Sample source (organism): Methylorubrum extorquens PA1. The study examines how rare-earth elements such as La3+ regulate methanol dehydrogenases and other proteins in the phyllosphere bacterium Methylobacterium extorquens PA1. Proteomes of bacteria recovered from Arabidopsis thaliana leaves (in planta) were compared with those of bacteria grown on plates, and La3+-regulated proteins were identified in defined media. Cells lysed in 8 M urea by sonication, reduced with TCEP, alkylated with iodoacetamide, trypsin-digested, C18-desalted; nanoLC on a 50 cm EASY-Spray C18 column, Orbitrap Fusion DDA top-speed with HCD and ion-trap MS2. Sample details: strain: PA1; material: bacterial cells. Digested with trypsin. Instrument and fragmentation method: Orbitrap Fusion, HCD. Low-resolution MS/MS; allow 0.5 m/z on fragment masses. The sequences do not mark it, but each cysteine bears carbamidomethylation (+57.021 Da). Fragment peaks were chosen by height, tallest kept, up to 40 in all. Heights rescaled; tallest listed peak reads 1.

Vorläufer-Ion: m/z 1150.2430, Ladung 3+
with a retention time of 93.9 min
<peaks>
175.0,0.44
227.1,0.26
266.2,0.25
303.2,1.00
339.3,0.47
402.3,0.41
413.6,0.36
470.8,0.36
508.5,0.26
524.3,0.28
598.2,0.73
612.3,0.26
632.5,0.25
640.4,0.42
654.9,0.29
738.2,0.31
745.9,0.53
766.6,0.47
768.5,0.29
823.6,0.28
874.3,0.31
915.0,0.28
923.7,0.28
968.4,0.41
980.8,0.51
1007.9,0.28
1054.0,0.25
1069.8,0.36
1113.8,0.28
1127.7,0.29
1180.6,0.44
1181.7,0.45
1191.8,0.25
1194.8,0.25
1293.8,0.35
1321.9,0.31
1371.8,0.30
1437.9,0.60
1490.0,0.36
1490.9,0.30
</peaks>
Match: NCHISGGAGIAGVLEPLQANPVIIEDNCFVGAR [90%]
PTMs: only the fixed ones
Calculated monoisotopic mass: 3447.7027 Da
Error: +1.3 ppm
Explained intensity: 42%
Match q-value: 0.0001
Measured neutral mass: 3447.707 Da
Residues whose order the peaks leave open: N1-S5, G6-V13, L14-A19, P21-V22, E25-D26, N27-F29, G31-A32
Annotation: 175.0 y1 | 303.2 y3 | 402.3 y4 | 598.2 b13^2 | 612.3 b5 | 823.6 y7 | 923.7 b19^2 | 980.8 b20^2 | 1069.8 b22-H2O^2 | 1180.6 y10 | 1191.8 b24^2 | 1194.8 b13 | 1293.8 y11 | 1490.0 y13 | 1490.9 y13 iso1